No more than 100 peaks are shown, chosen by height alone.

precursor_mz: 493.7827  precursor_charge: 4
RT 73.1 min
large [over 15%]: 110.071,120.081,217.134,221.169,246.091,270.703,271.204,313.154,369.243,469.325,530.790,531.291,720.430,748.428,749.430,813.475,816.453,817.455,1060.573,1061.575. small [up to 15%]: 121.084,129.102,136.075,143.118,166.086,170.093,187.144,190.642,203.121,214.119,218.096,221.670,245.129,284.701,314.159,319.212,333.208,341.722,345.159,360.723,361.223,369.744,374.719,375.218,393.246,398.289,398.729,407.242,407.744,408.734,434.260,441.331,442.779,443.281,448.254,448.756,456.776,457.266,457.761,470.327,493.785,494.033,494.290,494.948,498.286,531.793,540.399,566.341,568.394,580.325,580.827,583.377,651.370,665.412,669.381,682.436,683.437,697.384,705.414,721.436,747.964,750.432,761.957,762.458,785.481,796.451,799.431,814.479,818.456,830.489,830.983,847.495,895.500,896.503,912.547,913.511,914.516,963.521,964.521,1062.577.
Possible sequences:
  RKLAVNMVPFPRLHFF (99%)
Modified residues: none; Theoretical neutral mass: 1971.1029 Da; Error: -0.6 ppm; Cleavages seen: 12 of 15; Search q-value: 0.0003; Order not fixed by the main ion series: R1-L3, P11-R12
Peaks accounted for:
110.071	immonium H
120.081	immonium F
121.084	immonium F 13C
166.086	y1
190.642	b3-H2O^2
214.119	internal-VN
217.134	internal-PF-CO
218.096	internal-NM-CO
245.129	internal-PF
246.091	internal-NM
284.701	b5^2
313.154	y2
314.159	y2 13C
333.208	b6-NH3^2
341.722	b6^2
345.159	internal-VNM
398.289	b3
398.729	b7-NH3^2
407.242	b7^2
407.744	b7^2 13C
408.734	y6^2
441.331	a4
456.776	b8^2
469.325	b4
470.327	b4 13C
493.785	precursor^4
494.033	precursor^4 13C
498.286	internal-PFPR
530.790	y8^2
531.291	y8^2 13C
531.793	y8^2 13C2
540.399	a5
568.394	b5
580.325	y9^2
580.827	y9^2 13C
651.370	internal-PRLHF
665.412	b6-NH3
682.436	b6
683.437	b6 13C
705.414	b12^2
748.428	internal-PFPRLH
749.430	internal-PFPRLH 13C
750.432	internal-PFPRLH 13C2
761.957	b13^2
762.458	b13^2 13C
785.481	a7
796.451	b7-NH3
799.431	y6-NH3
813.475	b7
814.479	b7 13C
816.453	y6
817.455	y6 13C
818.456	y6 13C2
830.489	b14^2
830.983	b14^2 13C
895.500	b15-NH3^2
912.547	b8
963.521	y7
964.521	y7 13C
1060.573	y8
1061.575	y8 13C
1062.577	y8 13C2

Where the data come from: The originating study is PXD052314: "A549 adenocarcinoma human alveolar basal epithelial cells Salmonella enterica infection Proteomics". Organisms in this study: Escherichia coli and Homo sapiens. Sample conditions: strain: A549; material: cells. The peptides were analyzed without enzymatic digestion. Run on Orbitrap Exploris 480, fragmented with HCD.